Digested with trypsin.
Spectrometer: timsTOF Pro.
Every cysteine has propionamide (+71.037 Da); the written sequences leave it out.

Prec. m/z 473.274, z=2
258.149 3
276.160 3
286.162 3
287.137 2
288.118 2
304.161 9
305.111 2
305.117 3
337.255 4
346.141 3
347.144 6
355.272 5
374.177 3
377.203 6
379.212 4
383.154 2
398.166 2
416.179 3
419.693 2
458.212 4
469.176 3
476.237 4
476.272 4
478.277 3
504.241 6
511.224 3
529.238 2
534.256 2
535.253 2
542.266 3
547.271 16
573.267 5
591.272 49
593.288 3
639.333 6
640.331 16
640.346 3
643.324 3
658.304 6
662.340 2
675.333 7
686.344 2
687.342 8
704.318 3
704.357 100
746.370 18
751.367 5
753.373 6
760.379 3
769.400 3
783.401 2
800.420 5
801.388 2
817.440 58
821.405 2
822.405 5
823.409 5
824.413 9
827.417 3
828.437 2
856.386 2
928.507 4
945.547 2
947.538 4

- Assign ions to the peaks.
  y2: 304.161
y4: 504.241
y5: 591.272
y6: 704.357
y7: 817.440
b3: 355.272
y2-NH3: 287.137
y3-NH3: 416.179
y5-H2O: 573.267
y6-H2O: 686.344
y7-NH3: 800.420
int. SAE: 288.118

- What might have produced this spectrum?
  KLLSAEER
Certainty: confident, 99%
Other possibilities: n/a

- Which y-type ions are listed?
  y2, y4, y5, y6 and y7.

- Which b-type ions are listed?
  b3.